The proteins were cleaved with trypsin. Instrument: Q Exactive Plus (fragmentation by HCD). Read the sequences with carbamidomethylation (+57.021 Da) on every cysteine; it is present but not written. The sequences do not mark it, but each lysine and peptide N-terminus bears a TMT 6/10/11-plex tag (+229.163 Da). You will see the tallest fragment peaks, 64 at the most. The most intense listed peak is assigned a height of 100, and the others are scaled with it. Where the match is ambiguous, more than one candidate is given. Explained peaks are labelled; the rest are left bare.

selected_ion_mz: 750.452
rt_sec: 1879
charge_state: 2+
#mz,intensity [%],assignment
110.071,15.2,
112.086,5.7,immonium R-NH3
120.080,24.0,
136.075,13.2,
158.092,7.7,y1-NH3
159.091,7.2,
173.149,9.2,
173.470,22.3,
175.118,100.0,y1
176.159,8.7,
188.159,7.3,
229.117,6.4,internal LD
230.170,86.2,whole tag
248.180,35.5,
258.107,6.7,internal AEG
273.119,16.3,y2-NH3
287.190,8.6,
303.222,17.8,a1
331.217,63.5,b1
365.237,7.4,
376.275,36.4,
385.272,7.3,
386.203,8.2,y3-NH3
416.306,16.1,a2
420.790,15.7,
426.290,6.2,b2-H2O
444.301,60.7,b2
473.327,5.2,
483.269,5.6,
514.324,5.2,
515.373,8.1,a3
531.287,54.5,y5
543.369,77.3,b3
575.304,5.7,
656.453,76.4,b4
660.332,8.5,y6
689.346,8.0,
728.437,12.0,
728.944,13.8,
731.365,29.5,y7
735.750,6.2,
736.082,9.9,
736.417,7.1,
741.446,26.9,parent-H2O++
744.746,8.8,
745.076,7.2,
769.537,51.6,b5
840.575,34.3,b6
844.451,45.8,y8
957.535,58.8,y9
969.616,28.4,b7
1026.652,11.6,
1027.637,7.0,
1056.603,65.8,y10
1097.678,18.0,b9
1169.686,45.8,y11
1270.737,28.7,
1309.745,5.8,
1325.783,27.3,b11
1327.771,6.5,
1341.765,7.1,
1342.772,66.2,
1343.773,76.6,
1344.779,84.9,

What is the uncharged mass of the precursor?
From (m/z − 1.00728) × 2 we get 1498.889 Da.

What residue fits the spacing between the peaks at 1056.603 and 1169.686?
Observed 113.083, residue mass 113.084, matched to leucine or isoleucine (L/I).

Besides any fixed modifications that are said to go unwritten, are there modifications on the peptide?
Modifications to report: none.

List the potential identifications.
1. TIVIIAEGALDR: 99%

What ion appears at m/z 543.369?
The ion b3 gives the peak at m/z 543.369; it corresponds to the first 3 residues (TIV), charge 1+.

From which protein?
ATP-dependent 6-phosphofructokinase (CTHT_0014530, G0S1R4, Chaetomium thermophilum), residues 398 to 409.

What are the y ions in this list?
y1, y5, y6, y7, y8, y9, y10 and y11.